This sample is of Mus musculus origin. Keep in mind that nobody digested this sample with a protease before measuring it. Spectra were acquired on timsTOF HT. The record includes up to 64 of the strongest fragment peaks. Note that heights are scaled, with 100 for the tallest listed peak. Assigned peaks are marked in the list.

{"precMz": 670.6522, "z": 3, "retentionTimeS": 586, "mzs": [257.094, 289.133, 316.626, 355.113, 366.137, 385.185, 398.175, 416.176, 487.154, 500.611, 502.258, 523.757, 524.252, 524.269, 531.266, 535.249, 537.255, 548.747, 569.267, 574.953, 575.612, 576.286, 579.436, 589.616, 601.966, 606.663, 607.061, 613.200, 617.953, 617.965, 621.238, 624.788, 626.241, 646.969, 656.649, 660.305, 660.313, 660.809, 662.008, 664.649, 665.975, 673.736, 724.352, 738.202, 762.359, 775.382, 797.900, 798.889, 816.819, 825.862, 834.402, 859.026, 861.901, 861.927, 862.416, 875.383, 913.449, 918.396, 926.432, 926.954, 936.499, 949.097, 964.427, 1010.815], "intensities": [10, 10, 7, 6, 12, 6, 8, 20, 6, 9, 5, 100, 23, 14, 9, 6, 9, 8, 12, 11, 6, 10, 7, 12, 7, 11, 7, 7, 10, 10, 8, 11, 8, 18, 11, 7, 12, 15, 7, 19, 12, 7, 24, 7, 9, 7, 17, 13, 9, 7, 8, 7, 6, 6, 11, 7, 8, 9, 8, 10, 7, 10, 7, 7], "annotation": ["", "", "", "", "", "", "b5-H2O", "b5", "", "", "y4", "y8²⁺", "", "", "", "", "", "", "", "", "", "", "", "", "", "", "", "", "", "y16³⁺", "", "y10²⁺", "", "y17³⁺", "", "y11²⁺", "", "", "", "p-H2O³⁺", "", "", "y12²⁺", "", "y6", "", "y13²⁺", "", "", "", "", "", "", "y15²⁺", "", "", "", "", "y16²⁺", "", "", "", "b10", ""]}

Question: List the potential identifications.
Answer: ASEGAFKASDQREMTPER
Chance of being right: 99%